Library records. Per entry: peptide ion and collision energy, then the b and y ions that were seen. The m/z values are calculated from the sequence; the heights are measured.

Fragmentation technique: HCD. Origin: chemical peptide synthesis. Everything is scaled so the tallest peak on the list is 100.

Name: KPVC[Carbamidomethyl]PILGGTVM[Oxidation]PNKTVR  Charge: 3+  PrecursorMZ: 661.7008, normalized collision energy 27
175.119, 33% y(1)
226.155, 16% b(2)
243.131, 11% b(4)(2+)
325.223, 9% b(3)
357.716, 33% y(6)(2+)
431.234, 26% y(7)(2+)
480.768, 13% y(8)(2+)
485.254, 25% b(4)
503.330, 7% y(4)
512.286, 20% b(10)(2+)
531.292, 6% y(9)(2+)
559.803, 7% y(10)(2+)
588.314, 11% y(11)(2+)
635.338, 22% b(12)(2+)
644.856, 11% y(12)(2+)
695.391, 9% b(6)
714.426, 100% y(6)
749.924, 59% y(14)(2+)
808.475, 10% b(7)
829.939, 52% y(15)(2+)
861.461, 42% y(7)
879.474, 18% y(16)(2+)
922.518, 15% b(9)
928.000, 55% y(17)(2+)
1023.566, 20% b(10)
1118.599, 7% y(10)
1122.634, 11% b(11)
1175.620, 12% y(11)
1288.704, 10% y(12)

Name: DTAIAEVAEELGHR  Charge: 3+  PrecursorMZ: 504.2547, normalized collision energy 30
175.119, 21% y(1)
217.082, 40% b(2)
241.645, 2% y(4)(2+)
288.119, 23% b(3)
312.178, 9% y(2)
369.199, 41% y(3)
370.688, 4% y(6)(2+)
401.203, 7% b(4)
406.206, 14% y(7)(2+)
455.741, 29% y(8)(2+)
482.283, 30% y(4)
520.262, 24% y(9)(2+)
555.781, 100% y(10)(2+)
611.326, 29% y(5)
612.323, 48% y(11)(2+)
647.841, 42% y(12)(2+)
740.369, 48% y(6)
811.406, 96% y(7)
910.474, 39% y(8)
1039.517, 17% y(9)
1110.554, 23% y(10)

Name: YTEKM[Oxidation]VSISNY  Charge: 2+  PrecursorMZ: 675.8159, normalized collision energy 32
182.081, 100% y(1)
265.118, 57% b(2)
296.124, 90% y(2)
335.149, 2% b(5)(2+)
383.156, 39% y(3)
384.683, 7% b(6)(2+)
394.161, 17% b(3)
428.199, 59% b(7)(2+)
484.742, 5% b(8)(2+)
522.256, 40% b(4)
528.258, 17% b(9)(2+)
583.272, 4% y(5)
585.279, 5% b(10)(2+)
669.291, 56% b(5)
768.360, 83% b(6)
855.392, 95% b(7)
957.471, 4% y(8)
968.476, 31% b(8)
1055.508, 13% b(9)
1086.514, 6% y(9)
1169.551, 8% b(10)
1187.561, 4% y(10)

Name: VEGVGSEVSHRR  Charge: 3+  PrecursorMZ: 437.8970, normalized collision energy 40
175.119, 66% y(1)
229.118, 26% b(2)
286.140, 8% b(3)
327.693, 15% y(5)(2+)
464.241, 51% y(8)(2+)
513.776, 12% y(9)(2+)
542.286, 100% y(10)(2+)
606.808, 39% y(11)(2+)
654.379, 12% y(5)
927.476, 12% y(8)

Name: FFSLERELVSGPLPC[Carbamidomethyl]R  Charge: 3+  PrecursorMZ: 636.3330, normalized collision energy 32
175.119, 5% y(1)
216.605, 2% y(3)(2+)
273.147, 1% y(4)(2+)
295.144, 10% b(2)
321.673, 9% y(5)(2+)
335.150, 1% y(2)
350.184, 2% y(6)(2+)
382.176, 3% b(3)
390.706, 1% b(6)(2+)
393.700, 1% y(7)(2+)
432.202, 36% y(3)
443.234, 1% y(8)(2+)
455.227, 3% b(7)(2+)
511.769, 1% b(8)(2+)
545.286, 5% y(4)
561.303, 1% b(9)(2+)
633.330, 2% b(11)(2+)
642.339, 27% y(5)
642.348, 27% y(11)(2+)
681.856, 1% b(12)(2+)
699.361, 16% y(6)
706.869, 7% y(12)(2+)
763.411, 11% y(13)(2+)
780.404, 1% b(6)
786.393, 39% y(7)
806.927, 100% y(14)(2+)
880.462, 18% y(15)(2+)
885.461, 6% y(8)
909.446, 8% b(7)
998.545, 1% y(9)
1022.531, 10% b(8)
1121.599, 6% b(9)
1127.588, 1% y(10)
1208.631, 2% b(10)
1265.652, 4% b(11)

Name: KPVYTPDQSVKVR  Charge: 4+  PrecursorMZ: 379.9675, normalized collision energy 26
175.119, 10% y(1)
226.155, 6% b(2)
251.179, 1% y(4)(2+)
274.187, 4% y(2)
294.695, 2% y(5)(2+)
310.179, 35% y(8)(3+)
325.223, 14% b(3)
343.861, 1% y(9)(3+)
358.724, 8% y(6)(2+)
402.282, 8% y(3)
416.238, 21% y(7)(2+)
464.764, 100% y(8)(2+)
488.287, 45% b(4)
501.351, 3% y(4)
515.288, 5% y(9)(2+)
588.383, 9% y(5)
589.334, 6% b(5)
646.354, 1% y(11)(2+)
716.441, 7% y(6)
831.468, 8% y(7)

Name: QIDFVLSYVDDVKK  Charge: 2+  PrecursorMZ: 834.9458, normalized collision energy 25
147.113, 13% y(1)
242.150, 25% b(2)
275.208, 12% y(2)
357.177, 19% b(3)
374.276, 11% y(3)
489.303, 13% y(4)
504.245, 24% b(4)
533.793, 4% y(9)(2+)
583.327, 3% y(10)(2+)
603.314, 34% b(5)
604.330, 14% y(5)
656.861, 14% y(11)(2+)
703.398, 13% y(6)
714.374, 14% y(12)(2+)
716.398, 11% b(6)
770.917, 6% y(13)(2+)
866.462, 33% y(7)
953.494, 84% y(8)
1066.578, 100% y(9)
1165.646, 32% y(10)
1295.615, 4% b(11)
1312.715, 20% y(11)
1427.742, 53% y(12)

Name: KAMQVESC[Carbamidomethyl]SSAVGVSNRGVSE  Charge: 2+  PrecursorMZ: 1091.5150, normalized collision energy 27
200.139, 10% b(2)
331.180, 15% b(3)
547.283, 9% y(5)
558.307, 40% b(5)
661.326, 15% y(6)
687.349, 39% b(6)
748.358, 78% y(7)
774.381, 15% b(7)
847.427, 17% y(8)
896.427, 20% b(17)(2+)
904.448, 100% y(9)
934.412, 18% b(8)
974.472, 70% b(19)(2+)
991.949, 16% y(19)(2+)
1003.517, 50% y(10)
1017.988, 85% b(20)(2+)
1021.444, 9% b(9)
1074.554, 39% y(11)
1161.586, 23% y(12)
1179.513, 15% b(11)
1248.618, 18% y(13)
1278.582, 40% b(12)
1408.649, 11% y(14)
1434.672, 14% b(14)
1495.681, 16% y(15)
1624.723, 10% y(16)

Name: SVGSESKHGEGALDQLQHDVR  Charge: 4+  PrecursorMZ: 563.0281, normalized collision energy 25
175.119, 1% y(1)
187.108, 16% b(2)
244.129, 2% b(3)
263.640, 1% y(4)(2+)
274.187, 13% y(2)
327.670, 1% y(5)(2+)
331.161, 1% b(4)
384.212, 1% y(6)(2+)
389.214, 1% y(3)
406.698, 1% b(8)(2+)
448.241, 3% y(7)(2+)
499.731, 1% b(10)(2+)
505.754, 1% y(8)(2+)
525.594, 1% y(14)(3+)
526.273, 4% y(4)
532.594, 1% b(16)(3+)
562.296, 1% y(9)(2+)
568.292, 1% y(15)(3+)
597.303, 4% y(16)(3+)
597.815, 1% y(10)(2+)
620.302, 1% b(13)(2+)
620.966, 1% b(18)(3+)
626.326, 2% y(11)(2+)
640.317, 3% y(17)(3+)
654.332, 3% y(5)
659.308, 7% b(19)(3+)
669.328, 7% y(18)(3+)
675.331, 1% b(7)
677.815, 3% b(14)(2+)
688.335, 100% y(19)(3+)
690.847, 1% y(12)(2+)
719.358, 4% y(13)(2+)
721.358, 2% y(20)(3+)
741.845, 2% b(15)(2+)
767.416, 1% y(6)
787.887, 3% y(14)(2+)
798.387, 1% b(16)(2+)

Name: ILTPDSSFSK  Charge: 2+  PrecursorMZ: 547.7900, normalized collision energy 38
147.113, 33% y(1)
227.175, 100% b(2)
234.145, 27% y(2)
328.223, 13% b(3)
381.213, 24% y(3)
384.182, 69% y(7)(2+)
434.706, 7% y(8)(2+)
468.245, 18% y(4)
555.277, 53% y(5)
670.304, 42% y(6)
767.357, 96% y(7)
868.405, 54% y(8)
981.489, 10% y(9)